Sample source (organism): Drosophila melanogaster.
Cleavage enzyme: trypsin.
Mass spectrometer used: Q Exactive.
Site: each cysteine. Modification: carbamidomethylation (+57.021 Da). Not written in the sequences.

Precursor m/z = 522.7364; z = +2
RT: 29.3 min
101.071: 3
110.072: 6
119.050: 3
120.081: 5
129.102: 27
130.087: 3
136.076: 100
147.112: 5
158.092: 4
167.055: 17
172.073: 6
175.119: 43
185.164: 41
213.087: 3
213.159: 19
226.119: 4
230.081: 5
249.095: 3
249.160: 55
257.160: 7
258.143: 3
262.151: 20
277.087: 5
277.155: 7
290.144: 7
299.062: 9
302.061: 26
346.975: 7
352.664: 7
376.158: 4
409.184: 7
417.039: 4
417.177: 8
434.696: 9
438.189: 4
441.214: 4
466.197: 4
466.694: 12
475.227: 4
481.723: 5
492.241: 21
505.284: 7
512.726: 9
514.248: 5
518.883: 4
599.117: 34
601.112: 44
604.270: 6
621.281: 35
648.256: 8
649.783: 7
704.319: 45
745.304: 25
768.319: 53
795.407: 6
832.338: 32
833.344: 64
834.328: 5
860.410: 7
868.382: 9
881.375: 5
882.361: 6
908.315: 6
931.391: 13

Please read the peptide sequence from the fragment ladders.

A neutral mass of 1043.458 Da follows from the precursor at m/z 522.7364 with charge 2+.

y ladder as read from the C-terminus, with water plus a proton (19.018) as the base:
y1 175.119: +156.101 = R
y2 262.151: +87.032 = S
y4 492.241: +230.090 = a gap, perhaps E + T, or M + V
y5 621.281: +129.040 = E
y6 768.319: +147.038 = M(+15.99)
y7 931.391: +163.072 = Y
Whole peptide (MH+) minus the last y ion: 113.07 = L/I

These singly charged ions give only part of the sequence: LYM(ox)E(230.090 Da)SR. I and L are not distinguished.

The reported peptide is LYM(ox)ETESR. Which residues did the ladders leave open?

TE weighs 230.090, for the gap of 230.090.
Calculated mass 1043.459 Da; observed 1043.458 Da.

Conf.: 99%
Fragment matches: 136.076 = imm. Y; 158.092 = y1-NH3; 175.119 = y1; 249.160 = a2; 262.151 = y2; 277.155 = b2; 466.197 = y7++; 492.241 = y4; 621.281 = y5; 704.319 = y6-CH4SO; 768.319 = y6; 931.391 = y7